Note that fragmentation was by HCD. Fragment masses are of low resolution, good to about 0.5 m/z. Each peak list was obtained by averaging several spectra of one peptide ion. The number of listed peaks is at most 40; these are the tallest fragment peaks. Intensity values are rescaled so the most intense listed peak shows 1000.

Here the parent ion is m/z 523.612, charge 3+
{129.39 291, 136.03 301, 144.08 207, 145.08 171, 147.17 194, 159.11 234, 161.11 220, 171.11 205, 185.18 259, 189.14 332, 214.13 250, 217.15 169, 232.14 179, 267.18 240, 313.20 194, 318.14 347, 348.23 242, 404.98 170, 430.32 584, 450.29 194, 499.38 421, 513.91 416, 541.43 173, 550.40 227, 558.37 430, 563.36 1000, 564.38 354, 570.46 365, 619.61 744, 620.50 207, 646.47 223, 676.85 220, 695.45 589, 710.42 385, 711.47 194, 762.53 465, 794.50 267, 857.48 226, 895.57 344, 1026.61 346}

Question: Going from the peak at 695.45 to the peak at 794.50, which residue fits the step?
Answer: The match is valine (V): gap 99.05, residue mass 99.07.

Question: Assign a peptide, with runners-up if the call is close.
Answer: SGSVVIMTVHQPSAR
Confidence: 99%
Runners-up: none in contention

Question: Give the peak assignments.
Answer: 214.13 [b3-H2O+] | 232.14 [b3+] | 313.20 [b4-H2O+] | 348.23 [y6++] | 430.32 [y4+ or b5+] | 513.91 [y9++] | 541.43 [y5-NH3+] | 558.37 [y5+] | 570.46 [y10++ or b11++] | 695.45 [y6+] | 794.50 [y7+] | 895.57 [y8+] | 1026.61 [y9+]

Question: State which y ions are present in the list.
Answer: y5, y6, y7, y8 and y9.